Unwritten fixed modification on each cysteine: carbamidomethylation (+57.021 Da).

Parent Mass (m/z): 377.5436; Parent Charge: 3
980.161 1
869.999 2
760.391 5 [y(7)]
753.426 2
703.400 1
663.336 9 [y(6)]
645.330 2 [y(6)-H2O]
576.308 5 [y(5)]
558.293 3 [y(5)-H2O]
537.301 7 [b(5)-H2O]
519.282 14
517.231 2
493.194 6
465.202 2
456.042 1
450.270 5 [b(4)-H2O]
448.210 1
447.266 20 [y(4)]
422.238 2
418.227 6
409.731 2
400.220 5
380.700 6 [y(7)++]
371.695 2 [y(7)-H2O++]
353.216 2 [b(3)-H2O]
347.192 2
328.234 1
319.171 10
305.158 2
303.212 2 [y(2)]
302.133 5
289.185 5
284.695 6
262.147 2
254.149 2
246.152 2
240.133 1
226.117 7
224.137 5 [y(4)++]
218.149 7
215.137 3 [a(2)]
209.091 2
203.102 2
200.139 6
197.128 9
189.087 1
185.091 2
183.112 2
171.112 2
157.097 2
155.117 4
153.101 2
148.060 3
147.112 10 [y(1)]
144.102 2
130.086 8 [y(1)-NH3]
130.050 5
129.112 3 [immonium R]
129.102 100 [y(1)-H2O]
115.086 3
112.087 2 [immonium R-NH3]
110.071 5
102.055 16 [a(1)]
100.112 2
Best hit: ELKPSEGSRK
ID confidence: 0.99
Molecular formula: C47H83N15O17 | Precursor error: -0.1 ppm | Explained intensity: 58% | Bond coverage: 6 of 9 | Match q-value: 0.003 | Source protein: Large ribosomal subunit protein uL15 (rplO, P19946) | Protein positions: 5-14 | Taxon: Bacillus subtilis | Measured neutral mass: 1129.609 Da | Termini: one end was not made by the enzyme | Order not shown by the fragments: E1-K3, G7-S8

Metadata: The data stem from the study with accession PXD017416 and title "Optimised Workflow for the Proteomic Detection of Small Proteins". Source species: Bacillus subtilis subsp. subtilis str. 168. Recorded for this sample: strain: 168 trp+; material: cells (intracellular proteins); extract: Lys-C digest; method: Q Exactive, HCD. The data were collected using HCD fragmentation.